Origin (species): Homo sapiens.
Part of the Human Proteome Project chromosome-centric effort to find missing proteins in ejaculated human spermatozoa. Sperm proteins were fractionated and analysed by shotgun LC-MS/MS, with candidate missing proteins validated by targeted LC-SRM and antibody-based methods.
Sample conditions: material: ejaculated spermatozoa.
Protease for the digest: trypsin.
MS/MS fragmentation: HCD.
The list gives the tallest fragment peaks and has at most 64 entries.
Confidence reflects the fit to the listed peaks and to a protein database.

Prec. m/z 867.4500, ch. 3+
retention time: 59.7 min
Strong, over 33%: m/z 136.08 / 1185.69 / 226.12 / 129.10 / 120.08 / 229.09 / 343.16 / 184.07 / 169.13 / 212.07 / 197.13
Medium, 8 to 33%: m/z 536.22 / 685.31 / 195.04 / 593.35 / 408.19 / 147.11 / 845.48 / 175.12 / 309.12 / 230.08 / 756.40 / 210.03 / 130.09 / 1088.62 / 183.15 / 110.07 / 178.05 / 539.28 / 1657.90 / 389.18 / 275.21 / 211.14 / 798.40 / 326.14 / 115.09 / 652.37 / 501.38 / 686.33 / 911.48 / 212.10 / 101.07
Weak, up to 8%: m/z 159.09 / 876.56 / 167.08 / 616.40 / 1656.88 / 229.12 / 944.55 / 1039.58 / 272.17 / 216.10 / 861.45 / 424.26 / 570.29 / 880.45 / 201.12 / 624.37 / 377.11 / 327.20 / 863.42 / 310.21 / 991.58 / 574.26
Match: NNPVLNDLPQYM(ox)PPDFLDLLKK 99%
Theoretical neutral mass: 2599.3356 Da
Mass error: -2.9 ppm
Matched intensity: 72%
Bonds covered: 11 of 21
Stretches of unproven order: V4-L8, P9-M12, F16-L17
Assigned peaks: 147.11 is y1+, 275.21 is y2+, 501.38 is y4+, 616.40 is y5+, 876.56 is y7+, 991.58 is y8+, 1088.62 is y9+, 1185.69 is y10+, 593.35 is y10++, 229.09 is b2+, 326.14 is b3+, 880.45 is b8+, 129.10 is y1-H2O+, 130.09 is y1-NH3+, 212.07 is b2-NH3+, 309.12 is b3-NH3+, 408.19 is b4-NH3+, 863.42 is b8-NH3+, 861.45 is parent-H2O+++, 169.13 is int(PV-CO), 183.15 is int(LP-CO), 197.13 is int(PV), 201.12 is int(DL-CO), 211.14 is int(LP), 212.10 is int(NP), 226.12 is int(PQ), 229.12 is int(DL), 310.21 is int(PVL), 327.20 is int(VLN), 343.16 is int(LND), 389.18 is int(PQY), 424.26 is int(NPVL), 536.22 is int(PQYM(ox)), 539.28 is int(PVLND), 570.29 is int(PPDFL), 652.37 is int(PVLNDL), 101.07 is imm. Q, 120.08 is imm. F, 136.08 is imm. Y